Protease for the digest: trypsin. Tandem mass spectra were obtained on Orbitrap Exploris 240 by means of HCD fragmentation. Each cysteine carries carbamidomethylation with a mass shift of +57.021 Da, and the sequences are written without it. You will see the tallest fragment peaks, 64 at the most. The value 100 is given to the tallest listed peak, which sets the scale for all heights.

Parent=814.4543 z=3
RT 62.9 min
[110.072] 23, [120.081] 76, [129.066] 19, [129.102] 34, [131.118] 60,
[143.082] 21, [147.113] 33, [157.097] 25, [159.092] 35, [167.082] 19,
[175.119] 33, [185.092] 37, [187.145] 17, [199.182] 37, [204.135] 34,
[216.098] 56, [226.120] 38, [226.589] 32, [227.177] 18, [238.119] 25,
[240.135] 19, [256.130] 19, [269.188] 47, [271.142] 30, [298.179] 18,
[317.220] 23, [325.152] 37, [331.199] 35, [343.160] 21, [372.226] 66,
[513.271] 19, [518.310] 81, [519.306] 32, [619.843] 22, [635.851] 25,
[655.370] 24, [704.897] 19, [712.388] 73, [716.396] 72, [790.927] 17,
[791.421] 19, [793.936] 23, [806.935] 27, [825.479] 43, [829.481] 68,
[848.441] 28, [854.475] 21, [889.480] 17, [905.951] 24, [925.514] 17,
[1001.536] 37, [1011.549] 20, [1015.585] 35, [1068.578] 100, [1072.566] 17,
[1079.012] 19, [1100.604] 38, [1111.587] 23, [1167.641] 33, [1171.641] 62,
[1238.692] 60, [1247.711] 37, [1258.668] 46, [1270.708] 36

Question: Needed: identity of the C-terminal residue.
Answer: That is lysine (K).

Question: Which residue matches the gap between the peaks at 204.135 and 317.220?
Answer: Gap of 113.085 observed, consistent with residue mass 113.084 for leucine or isoleucine (L/I).

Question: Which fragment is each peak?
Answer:
* 147.113 = y1 +K
* 204.135 = y2 +G
* 317.220 = y3 +I
* 716.396 = y7
* 829.481 = y8 +I
* 1015.585 = y10 +SV
* 1270.708 = y13 +PSA
* 635.851 = y13^2
* 185.092 = b2 +SP
* 298.179 = b3 +L
* 1001.536 = b9
* 1100.604 = b10 +V
* 1171.641 = b11 +A
* 806.935 = b16^2
* 129.102 = y1-H2O
* 167.082 = b2-H2O
* 157.097 = a2
* 238.119 = internal APS-H2O
* 256.130 = internal APS
* 343.160 = internal DVQ
* 120.081 = imm(F)

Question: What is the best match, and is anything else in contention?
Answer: {"SPLVDKDVFVAPSASVIGDVQIGK": "very high"}

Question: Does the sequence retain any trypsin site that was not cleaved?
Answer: 1 left uncut: after K6.

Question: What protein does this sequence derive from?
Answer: Gamma carbonic anhydrase 2, mitochondrial (GAMMACA2, Q9C6B3), residues 52 to 75.

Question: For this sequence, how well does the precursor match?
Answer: The deviation from the calculated m/z of 814.4477 is +8.1 ppm.